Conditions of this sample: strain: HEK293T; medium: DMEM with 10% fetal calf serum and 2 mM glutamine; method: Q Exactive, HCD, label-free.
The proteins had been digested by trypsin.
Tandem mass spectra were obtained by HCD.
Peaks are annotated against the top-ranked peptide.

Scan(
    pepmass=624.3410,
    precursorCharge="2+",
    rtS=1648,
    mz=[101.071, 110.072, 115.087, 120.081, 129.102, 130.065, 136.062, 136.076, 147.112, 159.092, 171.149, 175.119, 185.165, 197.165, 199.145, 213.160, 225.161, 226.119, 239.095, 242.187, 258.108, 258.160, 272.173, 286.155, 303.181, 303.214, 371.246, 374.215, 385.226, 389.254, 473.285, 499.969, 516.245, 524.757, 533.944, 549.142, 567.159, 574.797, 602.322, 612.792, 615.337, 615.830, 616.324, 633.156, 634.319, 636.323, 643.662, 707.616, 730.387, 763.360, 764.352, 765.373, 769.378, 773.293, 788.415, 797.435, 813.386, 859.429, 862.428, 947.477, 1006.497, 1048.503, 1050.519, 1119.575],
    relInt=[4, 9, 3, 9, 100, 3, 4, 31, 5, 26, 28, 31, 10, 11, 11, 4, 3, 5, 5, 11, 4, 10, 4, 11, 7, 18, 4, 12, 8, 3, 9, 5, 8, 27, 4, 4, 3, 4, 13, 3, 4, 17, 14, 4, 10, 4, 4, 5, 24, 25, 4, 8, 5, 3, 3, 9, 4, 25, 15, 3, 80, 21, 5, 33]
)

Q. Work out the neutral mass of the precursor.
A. M = (m/z − 1.00728) × 2 = 1246.667 Da.

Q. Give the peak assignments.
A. 101.071: imm(Q), 120.081: imm(F), 175.119: y1, 225.161: b2-NH3, 242.187: b2, 286.155: y2-NH3, 303.181: y2, 371.246: b3-H2O, 374.215: y3, 389.254: b3, 473.285: y4, 602.322: y5, 615.337: parent-H2O++, 615.830: parent-NH3++, 730.387: y6, 859.429: y7, 1006.497: y8, 1119.575: y9

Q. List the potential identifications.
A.
#1 KLFEQEVAQR [0.99]
Probably co-isolated: VVWVEESDKR [z=2] - 199.145: b2, 303.214: y2, 385.226: b3, 634.319: y5, 763.360: y6, 862.428: y7, 1048.503: y8